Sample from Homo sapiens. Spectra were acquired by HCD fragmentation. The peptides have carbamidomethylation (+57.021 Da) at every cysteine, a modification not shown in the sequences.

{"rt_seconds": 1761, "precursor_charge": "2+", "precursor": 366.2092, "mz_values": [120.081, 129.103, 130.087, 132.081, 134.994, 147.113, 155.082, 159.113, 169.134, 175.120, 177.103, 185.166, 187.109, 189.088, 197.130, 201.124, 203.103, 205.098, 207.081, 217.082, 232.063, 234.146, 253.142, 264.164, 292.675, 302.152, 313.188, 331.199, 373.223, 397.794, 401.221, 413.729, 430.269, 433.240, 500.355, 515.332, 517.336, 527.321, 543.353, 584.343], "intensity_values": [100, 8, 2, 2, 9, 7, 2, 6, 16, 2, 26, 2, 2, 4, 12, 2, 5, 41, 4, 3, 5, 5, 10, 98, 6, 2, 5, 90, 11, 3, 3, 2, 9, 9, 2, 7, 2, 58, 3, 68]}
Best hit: FGPVPSK (0.99)
PTMs: none
Bond coverage: 6 of 6
Source protein: Grainyhead-like protein 2 homolog (GRHL2, Q6ISB3)
Location: 522-528
Annotated peaks: 120.081 -> immonium F, 129.103 -> y1-18, 130.087 -> y1-17, 147.113 -> y1, 155.082 -> int GP, 169.134 -> int PV-28, 177.103 -> a2, 197.130 -> int PV, 205.098 -> b2, 234.146 -> y2, 264.164 -> y5^2, 292.675 -> y6^2, 302.152 -> b3, 313.188 -> y3-18, 331.199 -> y3, 373.223 -> a4, 401.221 -> b4, 430.269 -> y4, 527.321 -> y5, 584.343 -> y6